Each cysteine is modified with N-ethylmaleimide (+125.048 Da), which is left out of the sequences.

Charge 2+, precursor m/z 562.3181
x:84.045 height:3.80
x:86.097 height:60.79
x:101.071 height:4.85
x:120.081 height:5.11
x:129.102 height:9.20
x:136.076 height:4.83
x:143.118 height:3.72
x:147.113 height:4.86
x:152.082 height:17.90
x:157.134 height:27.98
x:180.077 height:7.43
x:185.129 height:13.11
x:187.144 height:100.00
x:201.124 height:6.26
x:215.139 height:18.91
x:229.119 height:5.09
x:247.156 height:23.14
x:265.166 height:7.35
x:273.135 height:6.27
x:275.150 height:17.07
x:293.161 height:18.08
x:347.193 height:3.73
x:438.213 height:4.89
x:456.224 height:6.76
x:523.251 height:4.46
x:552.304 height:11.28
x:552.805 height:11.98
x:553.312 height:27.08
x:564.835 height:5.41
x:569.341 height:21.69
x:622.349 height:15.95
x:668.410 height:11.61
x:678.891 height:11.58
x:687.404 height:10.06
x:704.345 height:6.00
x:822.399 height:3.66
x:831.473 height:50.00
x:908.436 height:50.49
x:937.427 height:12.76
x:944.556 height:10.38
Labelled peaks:
569.341,y5+
668.410,y6+ +V
831.473,y7+ +Y
944.556,y8+ +L
180.077,b1+ +[Acetyl]-H
293.161,b2+ +L
456.224,b3+ +Y
275.150,b2-H2O+
438.213,b3-H2O+
152.082,a1+
265.166,a2+
553.312,parent-H2O++
201.124,int TV
86.097,immonium L/I
136.076,immonium Y
Interpretation: [Acetyl]-HLYVPTVPR
Assignment confidence: moderate, 80%
Observed mass: 1122.622 Da

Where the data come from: Origin (species): Drosophila melanogaster. Experimental condition: strain: S2R+; material: cells; silac mix: Hakai knockdown (heavy) vs lacZ control knockdown (light), forward. Proteins were cut into peptides with trypsin. Fragmentation: HCD; instrument: Q Exactive Plus.